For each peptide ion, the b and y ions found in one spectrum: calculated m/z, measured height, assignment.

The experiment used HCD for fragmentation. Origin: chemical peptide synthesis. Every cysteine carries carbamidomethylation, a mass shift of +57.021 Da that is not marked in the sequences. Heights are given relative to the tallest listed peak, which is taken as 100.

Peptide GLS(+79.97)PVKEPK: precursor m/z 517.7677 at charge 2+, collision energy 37
147.113/23 "y1"
171.113/10 "b2"
244.166/100 "y2"
338.111/7 "b3"
349.216/17 "y6²⁺"
373.208/21 "y3"
501.303/18 "y4"
600.372/10 "y5"
697.424/29 "y6"
791.370/1 "b7"

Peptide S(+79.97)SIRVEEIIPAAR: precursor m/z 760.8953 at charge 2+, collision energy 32
175.119/24 "y1"
246.156/2 "y2"
414.246/17 "y4"
524.223/3 "b4"
527.330/7 "y5"
577.338/13 "y10²⁺"
623.291/2 "b5"
633.880/11 "y11²⁺"
640.414/15 "y6"
677.396/100 "y12²⁺"
769.457/16 "y7"
898.499/17 "y8"
994.461/2 "b8"
997.568/21 "y9"
1107.545/5 "b9"

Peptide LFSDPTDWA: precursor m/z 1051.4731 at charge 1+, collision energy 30
261.160/43 "b2"
276.134/17 "y2"
348.192/10 "b3"
391.161/9 "y3"
463.219/34 "b4"
492.209/6 "y4"
560.271/8 "b5"
589.262/100 "y5"
661.319/14 "b6"
704.289/7 "y6"
776.346/22 "b7"
962.425/13 "b8"

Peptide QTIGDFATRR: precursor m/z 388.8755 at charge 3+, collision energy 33
175.119/25 "y1"
216.638/1 "y3²⁺"
230.114/1 "b2"
252.156/4 "y4²⁺"
325.690/91 "y5²⁺"
331.220/1 "y2"
383.204/23 "y6²⁺"
411.714/100 "y7²⁺"
432.268/4 "y3"
468.257/44 "y8²⁺"
495.754/2 "b9²⁺"
503.305/4 "y4"
518.780/11 "y9²⁺"
650.373/2 "y5"
822.422/3 "y7"

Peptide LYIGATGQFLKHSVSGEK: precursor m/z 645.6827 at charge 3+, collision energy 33
147.113/20 "y1"
276.155/5 "y2"
277.155/66 "b2"
333.177/7 "y3"
390.239/2 "b3"
420.209/21 "y4"
519.277/6 "y5"
566.311/4 "y10²⁺"
606.309/17 "y6"
630.341/6 "y11²⁺"
658.852/14 "y12²⁺"
709.375/26 "y13²⁺"
743.368/27 "y7"
744.894/17 "y14²⁺"
773.405/100 "y15²⁺"
829.947/76 "y16²⁺"
830.446/68 "b16²⁺"
871.463/19 "y8"
911.478/8 "y17²⁺"
984.547/16 "y9"
1131.616/14 "y10"
1259.674/4 "y11"
1316.696/5 "y12"

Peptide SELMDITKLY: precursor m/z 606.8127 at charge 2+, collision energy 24
182.081/100 "y1"
217.082/66 "b2"
295.165/32 "y2"
330.166/49 "b3"
423.260/13 "y3"
442.233/8 "y7²⁺"
461.206/11 "b4"
498.775/22 "y8²⁺"
516.276/18 "b9²⁺"
524.308/20 "y4"
689.317/11 "b6"
752.419/43 "y6"
790.365/15 "b7"
883.459/53 "y7"
918.460/24 "b8"
996.543/29 "y8"
1031.544/60 "b9"

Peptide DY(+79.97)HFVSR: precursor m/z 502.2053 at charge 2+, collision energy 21
175.119/20 "y1"
262.151/50 "y2"
323.177/100 "y5²⁺"
359.064/18 "b2"
361.219/45 "y3"
444.692/79 "y6²⁺"
496.123/56 "b3"
508.288/85 "y4"
643.191/27 "b4"
645.347/33 "y5"
742.260/33 "b5"
829.292/4 "b6"

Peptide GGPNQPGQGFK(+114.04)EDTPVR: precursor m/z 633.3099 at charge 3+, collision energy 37
115.050/6 "b2"
175.119/47 "y1"
186.124/4 "y3²⁺"
212.103/52 "b3"
274.187/4 "y2"
326.146/20 "b4"
371.240/53 "y3"
454.204/12 "b5"
472.288/100 "y4"
479.751/7 "y7²⁺"
553.285/5 "y8²⁺"
587.315/57 "y5"
674.336/6 "y11²⁺"
716.357/82 "y6"
722.863/42 "y12²⁺"
958.495/35 "y7"
1105.564/18 "y8"
1162.585/40 "y9"
1347.665/17 "y11"

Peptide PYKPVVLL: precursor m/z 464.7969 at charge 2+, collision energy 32
132.102/56 "y1"
245.186/83 "y2"
261.123/51 "b2"
293.173/14 "b5²⁺"
342.708/33 "b6²⁺"
389.218/74 "b3"
399.250/11 "b7²⁺"
486.271/7 "b4"
540.376/18 "y5"
585.340/38 "b5"
668.471/20 "y6"
684.408/100 "b6"
797.492/21 "b7"
831.534/15 "y7"

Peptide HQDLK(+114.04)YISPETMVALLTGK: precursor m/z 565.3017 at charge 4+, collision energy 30
147.113/7 "y1"
204.134/11 "y2"
266.125/5 "b2"
301.697/4 "y6²⁺"
305.182/35 "y3"
351.231/8 "y7²⁺"
368.690/9 "b5²⁺"
381.152/6 "b3"
418.266/41 "y4"
494.236/14 "b4"
531.350/38 "y5"
550.280/7 "b8²⁺"
580.323/6 "y11²⁺"
602.387/100 "y6"
663.328/23 "b10²⁺"
701.456/60 "y7"
713.852/51 "b11²⁺"
736.374/8 "b5"
779.372/36 "b12²⁺"
828.906/10 "b13²⁺"
832.496/11 "y8"
864.425/9 "b14²⁺"
899.437/5 "b6"
933.544/5 "y9"
1012.521/12 "b7"
1099.553/14 "b8"

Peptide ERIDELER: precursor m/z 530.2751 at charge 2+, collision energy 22
175.119/31 "y1"
286.151/6 "b2"
417.246/18 "y3"
465.754/100 "y7²⁺"
514.262/41 "b4"
546.288/46 "y4"
643.305/17 "b5"
661.315/6 "y5"
756.389/3 "b6"
774.399/6 "y6"
885.431/23 "b7"